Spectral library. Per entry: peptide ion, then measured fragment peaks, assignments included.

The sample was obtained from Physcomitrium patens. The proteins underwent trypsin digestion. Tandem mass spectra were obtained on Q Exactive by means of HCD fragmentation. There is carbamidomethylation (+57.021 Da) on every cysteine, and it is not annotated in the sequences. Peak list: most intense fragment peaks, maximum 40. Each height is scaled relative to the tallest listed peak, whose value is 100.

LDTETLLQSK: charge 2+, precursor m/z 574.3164
129.102 = 12 <y1-H2O>, 149.107 = 7, 157.133 = 8, 159.092 = 12, 183.112 = 19, 185.165 = 25, 201.123 = 31 <a2>, 201.174 = 11
203.102 = 11, 213.087 = 9, 213.160 = 15, 214.158 = 8, 215.155 = 23, 216.099 = 8, 217.137 = 6, 229.118 = 37 <b2>
229.153 = 34, 231.096 = 13, 234.144 = 17 <y2>, 245.112 = 9, 246.110 = 17, 247.082 = 8, 247.107 = 100, 274.122 = 10
314.133 = 7, 327.165 = 7, 330.167 = 9 <b3>, 345.166 = 9, 346.159 = 20, 362.202 = 12 <y3>, 441.202 = 7 <b4-H2O>, 475.286 = 19 <y4>
588.369 = 7 <y5>, 591.328 = 7, 689.420 = 40 <y6>, 818.459 = 17 <y7>, 919.520 = 26 <y8>, 949.494 = 6, 1016.533 = 7 <y9-H2O>, 1034.539 = 19 <y9>
Confidence: 0.99

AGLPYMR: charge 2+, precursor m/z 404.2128
110.072 = 10, 120.080 = 10, 121.078 = 13, 129.103 = 10, 131.083 = 12, 131.096 = 25, 136.076 = 19 <Y immonium>, 137.073 = 26
158.091 = 8 <y1-NH3>, 159.090 = 8, 159.994 = 10, 173.107 = 9, 173.128 = 19, 174.126 = 15, 175.122 = 80 <y1>, 179.107 = 16
201.122 = 10, 203.118 = 10, 233.128 = 14, 269.774 = 8, 283.640 = 51 <y4++>, 288.995 = 8, 306.161 = 10 <y2>, 312.293 = 9
344.363 = 9, 456.434 = 9, 469.222 = 25 <y3>, 491.233 = 19, 566.276 = 100 <y4>, 606.260 = 29, 607.258 = 32, 693.293 = 15
756.755 = 9, 790.724 = 10
Confidence: 0.90

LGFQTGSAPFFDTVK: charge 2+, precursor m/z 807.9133
101.071 = 21 <Q immonium>, 120.081 = 100 <F immonium>, 121.078 = 10, 129.066 = 7, 129.103 = 8 <y1-H2O>, 131.047 = 10, 131.096 = 13, 135.271 = 7
147.113 = 10 <y1>, 149.070 = 14, 165.102 = 24, 177.103 = 12, 212.103 = 9, 214.155 = 9, 215.136 = 8, 219.131 = 8
245.129 = 10 <int PF>, 276.133 = 16 <int FQ>, 318.179 = 14 <b3>, 335.207 = 17, 347.226 = 14 <y3>, 416.195 = 8, 428.998 = 7, 462.255 = 9 <y4>
507.223 = 12 <int PFFD>, 528.832 = 7, 640.319 = 11 <y12-H2O++>, 727.376 = 7, 763.544 = 8, 853.452 = 49 <y7>, 854.443 = 15, 905.450 = 7
907.479 = 9, 924.483 = 17 <y8>, 1011.520 = 11 <y9>, 1068.545 = 51 <y10>, 1069.525 = 14, 1164.892 = 10, 1169.594 = 38 <y11>, 1170.581 = 19
Confidence: 0.99